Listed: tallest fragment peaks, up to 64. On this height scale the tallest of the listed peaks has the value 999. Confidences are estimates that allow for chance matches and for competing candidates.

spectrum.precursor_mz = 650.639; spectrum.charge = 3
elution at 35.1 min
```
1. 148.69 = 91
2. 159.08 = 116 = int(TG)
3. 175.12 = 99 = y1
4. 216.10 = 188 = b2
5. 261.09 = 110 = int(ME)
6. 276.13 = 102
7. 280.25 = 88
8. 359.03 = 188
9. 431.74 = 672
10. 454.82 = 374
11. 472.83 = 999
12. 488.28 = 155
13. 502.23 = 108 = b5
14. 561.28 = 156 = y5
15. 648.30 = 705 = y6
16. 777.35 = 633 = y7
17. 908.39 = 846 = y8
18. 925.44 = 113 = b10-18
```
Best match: NTGQTPSLGSVMESNNSAR [90%]
Molecular formula: C76H128N26O32S
Calculated monoisotopic mass: 1948.8909 Da
Explained intensity: 54%
Cleavages seen: 7 of 18
Protein match: GTPase-activating protein BEM2/IPL2 (BEM2, P39960)
Location: 1787-1805
Protein's organism: Saccharomyces cerevisiae
Precursor neutral mass: 1948.895 Da

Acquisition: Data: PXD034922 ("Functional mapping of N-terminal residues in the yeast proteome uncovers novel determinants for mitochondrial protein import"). The analysed material came from Saccharomyces cerevisiae. The study tests whether N-terminal acetyltransferases NatA, NatB and NatC bind translating ribosomes that make specific sets of proteins, especially mitochondrial precursors for NatC. Protein A-tagged catalytic subunits (Ard1p, Nat3p, Mak3p) were immunoprecipitated by selective translating ribosome affinity purification, with an untagged strain as control. Co-purified proteins were identified by label-free LC-MS/MS in two independent experiments. Recorded for this sample: strain: BY4741; material: cells; genotype: ARD1-protein A tagged; treatment: bait Ard1p (NatA); extract: IgG affinity purification of translating ribosomes (sel-TRAP). Digestion protease: trypsin. Measured on Q Exactive (HCD).